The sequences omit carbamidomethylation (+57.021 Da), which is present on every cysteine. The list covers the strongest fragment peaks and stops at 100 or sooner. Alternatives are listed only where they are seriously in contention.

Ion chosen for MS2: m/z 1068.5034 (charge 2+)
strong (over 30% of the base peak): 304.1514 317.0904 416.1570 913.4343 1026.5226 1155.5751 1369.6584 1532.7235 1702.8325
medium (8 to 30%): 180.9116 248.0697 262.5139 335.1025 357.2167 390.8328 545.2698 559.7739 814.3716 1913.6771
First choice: CSSVK(ac)YDVEIVEEYFAR [almost certain]
Mods: acetylation on K5
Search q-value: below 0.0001
Source protein: E3 ubiquitin-protein ligase UBR4 (UBR4, Q5T4S7)
Protein's organism: Homo sapiens
Peak assignments:
b2	248.0697
b3-H2O	317.0904
b3	335.1025
b4-H2O	416.1570
y6	814.3716
y7	913.4343
y8	1026.5226
y9	1155.5751
y11	1369.6584
y12	1532.7235
y13	1702.8325

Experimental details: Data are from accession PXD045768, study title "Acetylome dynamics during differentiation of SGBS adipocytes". The material is from Homo sapiens. Urea lysis, reduction/alkylation, tryptic digestion, acetyl-lysine peptide immunoaffinity enrichment (PTMScan); label-free nanoLC C18 170 min gradient, Q Exactive HF positive-mode DDA top 10. Conditions of this sample: strain: SGBS; material: differentiating adipocytes (cells); treatment: adipogenic differentiation; extract: acetyl-lysine immunoaffinity enriched peptides. Cleaved with trypsin. The instrument used was Q Exactive HF.